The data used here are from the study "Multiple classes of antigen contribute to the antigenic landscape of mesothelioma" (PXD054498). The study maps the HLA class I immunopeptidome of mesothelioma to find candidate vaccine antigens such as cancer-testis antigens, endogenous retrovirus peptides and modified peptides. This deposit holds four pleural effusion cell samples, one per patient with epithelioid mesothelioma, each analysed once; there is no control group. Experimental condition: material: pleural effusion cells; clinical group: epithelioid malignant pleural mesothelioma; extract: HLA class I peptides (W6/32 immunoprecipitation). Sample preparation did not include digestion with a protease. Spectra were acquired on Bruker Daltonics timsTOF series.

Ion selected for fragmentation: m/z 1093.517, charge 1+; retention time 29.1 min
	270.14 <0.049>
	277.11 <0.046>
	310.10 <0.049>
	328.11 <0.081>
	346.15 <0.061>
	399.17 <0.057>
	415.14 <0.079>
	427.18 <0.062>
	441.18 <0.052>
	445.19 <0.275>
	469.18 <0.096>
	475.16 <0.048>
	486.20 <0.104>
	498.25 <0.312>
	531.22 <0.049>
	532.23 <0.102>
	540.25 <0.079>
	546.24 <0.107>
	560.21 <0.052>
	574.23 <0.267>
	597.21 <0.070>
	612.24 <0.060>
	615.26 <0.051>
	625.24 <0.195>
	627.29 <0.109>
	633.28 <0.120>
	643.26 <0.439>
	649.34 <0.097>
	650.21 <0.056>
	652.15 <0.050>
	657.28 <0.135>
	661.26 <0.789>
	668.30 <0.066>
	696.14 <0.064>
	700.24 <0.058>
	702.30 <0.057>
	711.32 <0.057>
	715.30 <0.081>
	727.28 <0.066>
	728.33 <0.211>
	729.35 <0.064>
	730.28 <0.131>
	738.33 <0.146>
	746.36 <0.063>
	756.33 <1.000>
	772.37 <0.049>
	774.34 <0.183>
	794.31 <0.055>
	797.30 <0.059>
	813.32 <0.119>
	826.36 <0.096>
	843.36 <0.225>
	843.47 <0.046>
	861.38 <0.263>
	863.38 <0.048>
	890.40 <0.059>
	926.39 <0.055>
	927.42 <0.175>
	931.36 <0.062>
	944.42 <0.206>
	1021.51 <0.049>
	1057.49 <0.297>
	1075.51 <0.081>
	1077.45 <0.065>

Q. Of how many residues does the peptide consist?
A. Number of residues: 10.

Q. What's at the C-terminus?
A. That is leucine or isoleucine (L/I).

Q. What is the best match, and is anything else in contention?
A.
1. SEVEESISTL: confident

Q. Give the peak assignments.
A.
  649.34 y6
  445.19 b4
  574.23 b5 +E
  661.26 b6 +S
  774.34 b7 +I
  861.38 b8 +S
  643.26 b6-18
  756.33 b7-18
  843.36 b8-18
  944.42 b9-18
  546.24 a5
  633.28 a6
  746.36 a7
  1075.51 precursor-18

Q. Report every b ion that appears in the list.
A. b4, b5, b6, b7 and b8.

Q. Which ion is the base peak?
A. m/z 756.33 corresponds to b7-18, i.e. the first 7 residues (SEVEESI), charge 1+ after loss of water.

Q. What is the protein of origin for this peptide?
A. COMM domain-containing protein 1 (COMMD1, Q8N668), residues 176 to 185.